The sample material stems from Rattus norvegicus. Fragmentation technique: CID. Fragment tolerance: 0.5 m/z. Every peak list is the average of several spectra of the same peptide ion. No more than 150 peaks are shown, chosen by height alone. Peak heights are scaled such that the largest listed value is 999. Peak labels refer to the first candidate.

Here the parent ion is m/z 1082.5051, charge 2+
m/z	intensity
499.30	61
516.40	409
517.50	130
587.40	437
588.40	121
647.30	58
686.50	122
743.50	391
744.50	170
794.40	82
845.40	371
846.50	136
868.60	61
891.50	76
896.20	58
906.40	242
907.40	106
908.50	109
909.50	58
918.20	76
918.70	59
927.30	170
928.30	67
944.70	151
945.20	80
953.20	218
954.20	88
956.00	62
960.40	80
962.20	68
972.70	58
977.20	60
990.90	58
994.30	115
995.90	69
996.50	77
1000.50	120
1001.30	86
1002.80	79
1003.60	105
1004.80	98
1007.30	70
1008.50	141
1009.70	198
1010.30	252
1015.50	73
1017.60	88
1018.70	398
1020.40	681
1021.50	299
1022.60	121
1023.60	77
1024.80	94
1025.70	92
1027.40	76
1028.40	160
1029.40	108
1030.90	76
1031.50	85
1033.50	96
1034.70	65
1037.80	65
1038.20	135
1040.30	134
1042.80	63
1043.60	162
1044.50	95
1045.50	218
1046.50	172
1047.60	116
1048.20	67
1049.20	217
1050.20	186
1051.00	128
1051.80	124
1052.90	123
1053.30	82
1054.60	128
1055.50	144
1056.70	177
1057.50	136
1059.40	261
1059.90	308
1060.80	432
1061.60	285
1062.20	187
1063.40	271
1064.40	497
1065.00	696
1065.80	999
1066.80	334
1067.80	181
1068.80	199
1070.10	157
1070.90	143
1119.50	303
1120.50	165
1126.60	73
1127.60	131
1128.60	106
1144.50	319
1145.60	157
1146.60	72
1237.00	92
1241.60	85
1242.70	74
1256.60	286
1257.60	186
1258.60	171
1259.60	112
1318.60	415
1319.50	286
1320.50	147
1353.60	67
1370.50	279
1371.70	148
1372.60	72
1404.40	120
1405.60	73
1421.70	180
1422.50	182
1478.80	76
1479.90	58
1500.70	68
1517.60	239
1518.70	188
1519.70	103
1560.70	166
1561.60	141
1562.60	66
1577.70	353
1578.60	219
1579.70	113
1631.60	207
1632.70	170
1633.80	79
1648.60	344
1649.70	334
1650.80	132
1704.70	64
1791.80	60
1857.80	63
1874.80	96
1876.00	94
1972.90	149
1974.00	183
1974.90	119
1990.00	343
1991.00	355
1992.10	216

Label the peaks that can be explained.
1020.40 = y9 | 587.40 = y5 | 516.40 = y4 | 1018.70 = y17²⁺ | 743.50 = y7 | 1991.00 = b17 iso1 | 1577.70 = b13 | 1648.60 = b14 | 1990.00 = b17 | 1649.70 = b14 iso1 | 1144.50 = b9 | 1119.50 = y10 | 1021.50 = y9 iso1 | 1256.60 = y11 | 1370.50 = y12 | 906.40 = y8 | 1517.60 = y13 | 1578.60 = b13 iso1 | 1045.50 = b8 | 953.20 = y16²⁺ | 1518.70 = y13 iso1 | 1257.60 = y11 iso1 | 1974.00 = b17-NH3 iso1 | 1422.50 = b11 iso1 | 1421.70 = b11 | 1046.50 = b8 iso1 | 744.50 = y7 iso1 | 1560.70 = b13-NH3 | 1120.50 = y10 iso1 | 1028.40 = b8-NH3 | 1145.60 = b9 iso1 | 1972.90 = b17-NH3 | 1371.70 = y12 iso1 | 1561.60 = b13-NH3 iso1 | 517.50 = y4 iso1 | 686.50 = y6 | 588.40 = y5 iso1 | 908.50 = b7 | 1029.40 = b8-NH3 iso1 | 907.40 = y8 iso1 | 1874.80 = b16 | 1876.00 = b16 iso1 | 1241.60 = b10-NH3 | 794.40 = b6 | 1478.80 = b12 | 891.50 = b7-NH3 | 1027.40 = b8-H2O | 1242.70 = b10-NH3 iso1 | 1126.60 = b9-H2O | 1500.70 = y13-NH3 | 1353.60 = y12-NH3 | 1857.80 = b16-NH3 | 499.30 = y4-NH3 | 909.50 = b7 iso1 | 1479.90 = b12 iso1 | 647.30 = b5

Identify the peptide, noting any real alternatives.
* KMNSWFNHVNYGVAPEDR (confident)

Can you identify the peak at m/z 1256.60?
For m/z 1256.60, the assignment is y11: the last 11 residues (HVNYGVAPEDR), charge 1+.

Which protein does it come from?
Flavin-containing monooxygenase 1 (Fmo1, P36365), residues 259 to 276.

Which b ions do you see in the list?
b5, b6, b7, b8, b9, b11, b12, b13, b14, b16 and b17.